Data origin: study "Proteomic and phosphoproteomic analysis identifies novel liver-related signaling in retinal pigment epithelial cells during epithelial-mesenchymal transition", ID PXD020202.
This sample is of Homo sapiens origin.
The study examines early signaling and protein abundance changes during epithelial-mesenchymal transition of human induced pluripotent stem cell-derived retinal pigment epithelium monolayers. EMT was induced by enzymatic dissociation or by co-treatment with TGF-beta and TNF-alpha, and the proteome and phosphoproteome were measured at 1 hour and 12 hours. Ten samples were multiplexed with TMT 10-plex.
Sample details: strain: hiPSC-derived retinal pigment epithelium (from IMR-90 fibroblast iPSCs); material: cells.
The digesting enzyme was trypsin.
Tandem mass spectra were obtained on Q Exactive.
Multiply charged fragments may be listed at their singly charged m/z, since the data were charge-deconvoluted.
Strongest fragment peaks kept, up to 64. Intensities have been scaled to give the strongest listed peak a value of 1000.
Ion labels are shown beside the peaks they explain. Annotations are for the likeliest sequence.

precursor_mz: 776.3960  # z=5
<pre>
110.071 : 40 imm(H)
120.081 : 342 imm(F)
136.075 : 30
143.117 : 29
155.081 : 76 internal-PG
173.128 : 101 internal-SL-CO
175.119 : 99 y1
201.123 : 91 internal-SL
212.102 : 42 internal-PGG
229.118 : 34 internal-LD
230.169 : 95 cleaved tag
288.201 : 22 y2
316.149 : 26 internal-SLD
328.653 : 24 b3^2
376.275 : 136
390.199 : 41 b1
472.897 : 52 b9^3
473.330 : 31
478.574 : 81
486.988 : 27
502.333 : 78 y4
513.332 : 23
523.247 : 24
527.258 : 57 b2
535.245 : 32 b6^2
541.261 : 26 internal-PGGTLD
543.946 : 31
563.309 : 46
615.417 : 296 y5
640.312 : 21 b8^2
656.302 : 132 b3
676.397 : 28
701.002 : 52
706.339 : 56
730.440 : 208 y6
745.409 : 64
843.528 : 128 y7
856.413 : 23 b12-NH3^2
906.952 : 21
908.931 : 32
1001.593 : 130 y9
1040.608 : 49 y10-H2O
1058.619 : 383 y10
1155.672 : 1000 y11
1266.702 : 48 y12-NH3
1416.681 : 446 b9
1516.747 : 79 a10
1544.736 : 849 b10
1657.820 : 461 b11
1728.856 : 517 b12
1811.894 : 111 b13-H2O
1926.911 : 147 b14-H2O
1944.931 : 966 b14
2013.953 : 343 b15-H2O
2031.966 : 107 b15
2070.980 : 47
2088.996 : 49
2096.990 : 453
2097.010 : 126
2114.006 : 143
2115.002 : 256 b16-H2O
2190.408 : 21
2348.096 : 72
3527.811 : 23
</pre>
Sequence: [TMT6plex]-C[Carbamidomethyl]HEPC[Carbamidomethyl]RPLHQLATDSTFSLDQPGGTLDLTLIR (almost certain)
Modified residues: a TMT 6/10/11-plex tag on the N-terminus, carbamidomethylation on C1 and carbamidomethylation on C5
Formula: C164[13C]4H270N47[15N]O53S2
Error: -0.5 ppm
Explained intensity: 83%
Protein match: Transcription intermediary factor 1-beta (TRIM28, Q13263)
Organism: Homo sapiens
Observed mass: 3876.944 Da
Peptide ends: one end was not made by the enzyme